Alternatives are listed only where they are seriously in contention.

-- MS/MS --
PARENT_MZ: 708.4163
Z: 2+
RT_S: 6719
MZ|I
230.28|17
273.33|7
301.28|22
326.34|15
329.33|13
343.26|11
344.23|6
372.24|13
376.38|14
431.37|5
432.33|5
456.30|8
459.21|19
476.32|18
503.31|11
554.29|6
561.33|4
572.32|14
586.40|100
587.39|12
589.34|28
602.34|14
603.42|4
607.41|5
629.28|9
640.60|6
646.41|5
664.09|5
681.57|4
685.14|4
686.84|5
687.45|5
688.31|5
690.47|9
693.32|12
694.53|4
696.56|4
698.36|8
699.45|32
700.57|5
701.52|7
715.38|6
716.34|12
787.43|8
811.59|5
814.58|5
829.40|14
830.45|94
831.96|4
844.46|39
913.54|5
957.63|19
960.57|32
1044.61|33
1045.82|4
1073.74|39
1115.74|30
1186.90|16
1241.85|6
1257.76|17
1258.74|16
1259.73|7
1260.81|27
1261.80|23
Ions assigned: 343.26 [y3], 456.30 [y4], 787.43 [y7], 844.46 [y8], 957.63 [y9], 1044.61 [y10], 1115.74 [y11], 301.28 [b1], 372.24 [b2], 459.21 [b3], 572.32 [b4], 629.28 [b5], 716.34 [b6], 829.40 [b7], 960.57 [b8], 1073.74 [b9], 1241.85 [b11], 326.34 [y3-NH3], 554.29 [b4-H2O], 698.36 [b6-H2O], 811.59 [b7-H2O], 273.33 [a1], 431.37 [a3], 699.45 [precursor-H2O^2]
Proposed sequence: [+229.1629]-AASLGSLMLPAR
Estimated confidence: very strong
Could also be: nothing close
Formula: C59[13C]4H111N16[15N]O17S
Cleavages seen: 10 of 11
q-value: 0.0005
Protein match: Uncharacterized protein (PAPYR_10654, A0ABQ8U5H4)
Taxon: Paratrimastix pyriformis
Measured neutral mass: 1414.818 Da
Cleavage: one end was not made by the enzyme
Residues whose order the peaks leave open: P10-A11

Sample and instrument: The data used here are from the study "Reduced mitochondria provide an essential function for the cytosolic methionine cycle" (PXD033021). Biological source: Paratrimastix pyriformis. Experimental condition: material: cells; tmt channels: differential centrifugation subcellular fractions (LOPIT). Protease for the digest: trypsin. Precursors were fragmented using CID; instrument: Orbitrap Fusion. Fragment tolerance: 0.5 m/z.